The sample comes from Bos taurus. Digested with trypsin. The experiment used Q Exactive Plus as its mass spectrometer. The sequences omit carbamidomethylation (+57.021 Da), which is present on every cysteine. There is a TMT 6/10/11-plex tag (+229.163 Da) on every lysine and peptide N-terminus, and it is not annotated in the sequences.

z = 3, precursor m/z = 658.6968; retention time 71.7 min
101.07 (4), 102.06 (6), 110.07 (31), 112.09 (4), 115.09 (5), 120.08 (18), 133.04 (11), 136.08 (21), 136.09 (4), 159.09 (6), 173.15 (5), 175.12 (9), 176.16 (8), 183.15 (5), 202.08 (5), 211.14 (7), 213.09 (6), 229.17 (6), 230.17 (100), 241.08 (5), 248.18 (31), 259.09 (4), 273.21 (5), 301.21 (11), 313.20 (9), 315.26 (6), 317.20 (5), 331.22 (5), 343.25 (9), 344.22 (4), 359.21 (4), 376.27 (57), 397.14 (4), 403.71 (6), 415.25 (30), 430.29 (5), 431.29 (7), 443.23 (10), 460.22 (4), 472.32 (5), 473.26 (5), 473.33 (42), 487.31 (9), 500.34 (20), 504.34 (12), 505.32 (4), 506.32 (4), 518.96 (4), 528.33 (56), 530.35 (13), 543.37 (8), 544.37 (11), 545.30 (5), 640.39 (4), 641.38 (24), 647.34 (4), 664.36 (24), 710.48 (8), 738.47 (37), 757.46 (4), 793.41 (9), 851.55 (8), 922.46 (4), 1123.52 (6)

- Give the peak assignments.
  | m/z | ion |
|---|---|
| 376.27 | y1 +K |
| 504.34 | y2 +Q |
| 664.36 | y3 +C |
| 793.41 | y4 +E |
| 922.46 | y5 +E |
| 1123.52 | y7 +SN |
| 301.21 | b1 +A |
| 415.25 | b2 +N |
| 528.33 | b3 +I |
| 738.47 | b5 +PL |
| 851.55 | b6 +I |
| 487.31 | y2-NH3 |
| 647.34 | y3-NH3 |
| 273.21 | a1 |
| 500.34 | a3 |
| 710.48 | a5 |
| 101.07 | immonium Q |
| 102.06 | immonium E |
| 133.04 | immonium C(cam) |
| 230.17 | cleaved tag |

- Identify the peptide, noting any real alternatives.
  ANIPLISNEECQK
Confidence: confident